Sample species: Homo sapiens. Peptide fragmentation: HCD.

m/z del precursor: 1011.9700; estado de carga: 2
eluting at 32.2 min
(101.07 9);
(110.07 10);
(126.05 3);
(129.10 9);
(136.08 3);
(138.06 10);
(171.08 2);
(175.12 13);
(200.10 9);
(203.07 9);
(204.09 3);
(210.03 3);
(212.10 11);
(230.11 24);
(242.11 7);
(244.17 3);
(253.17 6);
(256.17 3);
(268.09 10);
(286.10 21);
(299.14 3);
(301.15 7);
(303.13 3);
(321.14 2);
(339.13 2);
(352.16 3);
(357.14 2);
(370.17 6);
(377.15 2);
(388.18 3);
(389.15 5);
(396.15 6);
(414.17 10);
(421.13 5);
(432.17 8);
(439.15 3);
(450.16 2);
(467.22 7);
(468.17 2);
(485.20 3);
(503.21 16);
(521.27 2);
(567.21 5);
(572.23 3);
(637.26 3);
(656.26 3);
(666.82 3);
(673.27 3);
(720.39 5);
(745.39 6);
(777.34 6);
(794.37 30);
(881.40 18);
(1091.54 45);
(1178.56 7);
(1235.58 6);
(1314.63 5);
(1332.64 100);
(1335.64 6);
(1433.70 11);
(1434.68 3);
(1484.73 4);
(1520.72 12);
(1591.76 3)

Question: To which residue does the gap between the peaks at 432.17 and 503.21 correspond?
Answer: That is a gap of 71.04, so it matches alanine (A) (residue mass 71.04).

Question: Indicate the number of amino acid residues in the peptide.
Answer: Residues: 19.

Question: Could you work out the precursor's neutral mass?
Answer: Taking the proton mass 1.00728 off the m/z and then multiplying by 2 gives 2021.925 Da.

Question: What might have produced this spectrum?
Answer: DSTQASTPGSPLSPTEYER (prob. 99%)

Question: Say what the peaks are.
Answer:
175.12 → y1
467.22 → y3
794.37 → y6
881.40 → y7
1091.54 → y9
1178.56 → y10
1235.58 → y11
1332.64 → y12
666.82 → y12^2
1433.70 → y13
1520.72 → y14
1591.76 → y15
203.07 → b2
432.17 → b4
503.21 → b5
777.34 → y6-NH3
1314.63 → y12-H2O
286.10 → b3-H2O
414.17 → b4-H2O
485.20 → b5-H2O
572.23 → b6-H2O
673.27 → b7-H2O
200.10 → internal-QA
212.10 → internal-TQ-H2O
230.11 → internal-TQ
242.11 → internal-PGS
301.15 → internal-TQA
388.18 → internal-STQA
101.07 → imm Q
136.08 → imm Y

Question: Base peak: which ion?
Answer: m/z 1332.64: y12, the last 12 residues (PGSPLSPTEYER), charge 1+.